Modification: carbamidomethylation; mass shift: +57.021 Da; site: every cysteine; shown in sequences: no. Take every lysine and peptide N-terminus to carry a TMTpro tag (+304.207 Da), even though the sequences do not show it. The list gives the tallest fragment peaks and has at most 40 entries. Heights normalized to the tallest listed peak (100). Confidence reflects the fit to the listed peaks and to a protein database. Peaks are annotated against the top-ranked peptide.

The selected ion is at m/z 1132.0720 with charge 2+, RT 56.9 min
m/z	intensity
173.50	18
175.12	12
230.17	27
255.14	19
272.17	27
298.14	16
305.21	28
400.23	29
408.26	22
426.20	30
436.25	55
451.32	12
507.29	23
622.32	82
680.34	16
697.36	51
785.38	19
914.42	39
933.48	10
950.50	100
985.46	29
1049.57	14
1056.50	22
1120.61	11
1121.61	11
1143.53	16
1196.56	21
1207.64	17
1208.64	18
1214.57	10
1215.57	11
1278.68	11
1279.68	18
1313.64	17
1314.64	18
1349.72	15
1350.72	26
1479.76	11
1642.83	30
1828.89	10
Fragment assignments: [(175.12, "y1"), (255.14, "y2-NH3"), (272.17, "y2"), (298.14, "internal-PAE"), (305.21, "tag ion"), (400.23, "y3"), (408.26, "a1"), (426.20, "internal-PAEQ"), (436.25, "b1"), (507.29, "b2"), (622.32, "b3"), (680.34, "y6-NH3"), (697.36, "y6"), (785.38, "b4"), (914.42, "b5"), (933.48, "y9-NH3"), (950.50, "y9"), (985.46, "b6"), (1049.57, "y10"), (1056.50, "b7"), (1120.61, "y11"), (1121.61, "y11 isotope"), (1143.53, "b8"), (1196.56, "b9-H2O"), (1207.64, "y12"), (1208.64, "y12 isotope"), (1214.57, "b9"), (1215.57, "b9 isotope"), (1278.68, "y13"), (1313.64, "b10"), (1314.64, "b10 isotope"), (1349.72, "y14")]
Ranked matches:
1. MADYEAASAVPGVPAEQPR (secure)
Modified residues: only the fixed ones; Molecular formula: C92[13C]7H156N24[15N]2O32S; Calculated mass: 2262.1275 Da; Precursor error: +0.9 ppm; Intensity explained: 84%; Bonds covered: 14 of 18; Measured neutral mass: 2262.129 Da; Residues whose order the peaks leave open: P11-V13, P14-E16

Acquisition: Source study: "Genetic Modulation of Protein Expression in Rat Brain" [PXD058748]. This one is from Rattus norvegicus. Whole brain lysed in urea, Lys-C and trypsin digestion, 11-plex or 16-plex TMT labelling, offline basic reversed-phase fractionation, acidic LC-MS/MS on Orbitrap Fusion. Experimental condition: material: whole brain. Proteolytic enzyme: trypsin. Data were collected with HCD fragmentation on Orbitrap Fusion.